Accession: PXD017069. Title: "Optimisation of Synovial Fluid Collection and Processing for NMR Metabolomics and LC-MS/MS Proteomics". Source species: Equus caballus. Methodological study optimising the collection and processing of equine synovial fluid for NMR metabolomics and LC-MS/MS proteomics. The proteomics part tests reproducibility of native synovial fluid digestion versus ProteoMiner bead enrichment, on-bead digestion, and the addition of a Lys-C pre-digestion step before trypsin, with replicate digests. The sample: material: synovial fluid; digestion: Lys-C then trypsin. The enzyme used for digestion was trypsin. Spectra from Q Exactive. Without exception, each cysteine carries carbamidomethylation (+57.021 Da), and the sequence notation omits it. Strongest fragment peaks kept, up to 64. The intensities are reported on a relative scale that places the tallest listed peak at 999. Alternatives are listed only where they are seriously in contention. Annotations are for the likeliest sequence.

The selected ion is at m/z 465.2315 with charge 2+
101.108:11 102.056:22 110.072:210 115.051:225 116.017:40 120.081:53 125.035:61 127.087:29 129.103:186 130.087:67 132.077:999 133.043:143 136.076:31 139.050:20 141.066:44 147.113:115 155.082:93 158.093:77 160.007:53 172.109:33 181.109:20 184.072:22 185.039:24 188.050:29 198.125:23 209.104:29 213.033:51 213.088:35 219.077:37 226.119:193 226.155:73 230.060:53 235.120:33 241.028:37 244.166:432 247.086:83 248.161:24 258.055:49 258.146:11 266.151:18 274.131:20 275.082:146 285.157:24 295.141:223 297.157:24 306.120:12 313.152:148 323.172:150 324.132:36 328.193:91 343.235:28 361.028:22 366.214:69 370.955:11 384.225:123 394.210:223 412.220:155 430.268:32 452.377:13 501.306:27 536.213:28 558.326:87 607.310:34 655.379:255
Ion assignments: 244.166 (y2) | 655.379 (y7) | 226.119 (int. PGA) | 129.103 (y1-H2O) | 412.220 (int. PGASV) | 313.152 (int. PGAS) | 275.082 (b2) | 133.043 (C(cam) immonium) | 147.113 (y1) | 328.193 (y7^2) | 558.326 (y6) | 247.086 (a2) | 226.155 (y2-H2O) | 130.087 (y1-NH3) | 258.055 (b2-NH3) | 430.268 (y4) | 343.235 (y3) | 501.306 (y5) | 101.108 (K immonium) | 258.146 (int. ASV)
Peptide: NCPGASVPK
Certainty: 99%
Alternatives: none
Modified residues: only the fixed ones; Formula: C38H64N12O13S; Calculated mass: 928.4437 Da; Precursor error: +5.2 ppm; Matched intensity: 40%; Cleavages seen: 7 of 8; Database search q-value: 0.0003; Taxon: Equus caballus; Precursor neutral mass: 928.448 Da; Residues the ladder does not order: N1-C2